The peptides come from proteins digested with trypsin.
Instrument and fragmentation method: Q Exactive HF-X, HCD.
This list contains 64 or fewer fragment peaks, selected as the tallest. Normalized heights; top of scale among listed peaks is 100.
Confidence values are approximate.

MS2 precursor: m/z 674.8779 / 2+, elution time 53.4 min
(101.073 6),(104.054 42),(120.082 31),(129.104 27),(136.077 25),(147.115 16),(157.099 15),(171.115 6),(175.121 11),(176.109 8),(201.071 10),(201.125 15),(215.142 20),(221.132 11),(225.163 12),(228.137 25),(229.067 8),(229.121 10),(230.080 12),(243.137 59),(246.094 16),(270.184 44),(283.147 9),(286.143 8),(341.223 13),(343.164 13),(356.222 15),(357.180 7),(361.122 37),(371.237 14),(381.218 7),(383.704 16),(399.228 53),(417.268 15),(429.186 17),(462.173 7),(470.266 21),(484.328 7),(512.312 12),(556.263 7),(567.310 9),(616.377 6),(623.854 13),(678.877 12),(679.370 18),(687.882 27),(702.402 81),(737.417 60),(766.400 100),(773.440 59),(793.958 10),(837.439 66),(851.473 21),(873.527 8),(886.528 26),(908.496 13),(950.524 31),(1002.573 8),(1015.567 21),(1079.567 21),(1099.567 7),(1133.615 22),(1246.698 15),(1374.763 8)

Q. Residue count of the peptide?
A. Number of residues: 12.

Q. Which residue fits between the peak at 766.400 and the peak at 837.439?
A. The difference is 71.039, which corresponds to alanine (A), residue mass 71.037.

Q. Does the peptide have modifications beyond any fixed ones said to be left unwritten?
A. Yes, this peptide carries oxidation on M11.

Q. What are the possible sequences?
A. GVIEIAPLAYM[Oxidation]R [99%]

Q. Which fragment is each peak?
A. {"imm. M": 104.05, "a2": 129.10, "imm. Y": 136.08, "b2": 157.10, "y1": 175.12, "b3": 270.18, "IEI internal": 356.22, "b4-H2O": 381.22, "y6^2+": 383.70, "b4": 399.23, "b5": 512.31, "y4": 556.26, "y6-CH4SO": 702.40, "y6": 766.40, "y7-CH4SO": 773.44, "y7": 837.44, "y8-CH4SO": 886.53, "y8": 950.52, "y9-CH4SO": 1015.57, "y9": 1079.57}

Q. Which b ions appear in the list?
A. b2, b3, b4 and b5.

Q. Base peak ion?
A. At m/z 766.400: y6, corresponding to the last 6 residues (PLAYMR), charge 1+.

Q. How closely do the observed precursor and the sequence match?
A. Since the calculated m/z is 674.8683, the error works out to +14.2 ppm.

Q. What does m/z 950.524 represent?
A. mz=950.524; ion=y8; description=the last 8 residues (IAPLAYMR), charge 1+